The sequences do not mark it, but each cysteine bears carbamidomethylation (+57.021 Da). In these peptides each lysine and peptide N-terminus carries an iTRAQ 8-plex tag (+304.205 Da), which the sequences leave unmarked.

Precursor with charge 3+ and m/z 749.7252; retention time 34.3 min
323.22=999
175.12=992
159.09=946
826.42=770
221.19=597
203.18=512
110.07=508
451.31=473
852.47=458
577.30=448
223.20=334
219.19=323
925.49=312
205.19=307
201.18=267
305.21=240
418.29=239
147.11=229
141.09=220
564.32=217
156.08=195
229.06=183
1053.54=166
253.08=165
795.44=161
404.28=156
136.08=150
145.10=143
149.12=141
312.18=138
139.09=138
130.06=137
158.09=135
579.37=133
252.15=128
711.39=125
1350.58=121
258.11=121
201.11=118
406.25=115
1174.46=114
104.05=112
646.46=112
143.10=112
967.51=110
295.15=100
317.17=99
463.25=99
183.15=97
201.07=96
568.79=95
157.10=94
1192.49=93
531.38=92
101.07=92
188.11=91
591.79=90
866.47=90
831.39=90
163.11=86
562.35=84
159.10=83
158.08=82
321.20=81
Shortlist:
1) TSAFDVQENVGSEQK 99%
Error: -4.6 ppm; Bonds covered: 9 of 14; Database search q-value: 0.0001; From protein: Uncharacterized protein (C7M84_009146, A0A3R7M492); Location: 89-103; Species: Penaeus vannamei; Measured neutral mass: 2246.154 Da; Stretches of unproven order: T1-A3, E8-V10, S12-E13
Ions assigned: 101.07 (immonium Q), 451.31 (y1), 562.35 (y2-NH3), 564.32 (b3), 579.37 (y2), 711.39 (b4), 795.44 (y4), 826.42 (b5), 852.47 (y5), 925.49 (b6), 1053.54 (b7)

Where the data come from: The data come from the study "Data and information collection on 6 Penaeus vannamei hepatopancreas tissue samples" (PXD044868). The sample analysed here came from Penaeus vannamei. The sample: material: hepatopancreas; treatment: white spot syndrome virus infection; time: 12 h post infection. Digestion: trypsin. The instrument in this experiment was Q Exactive HF.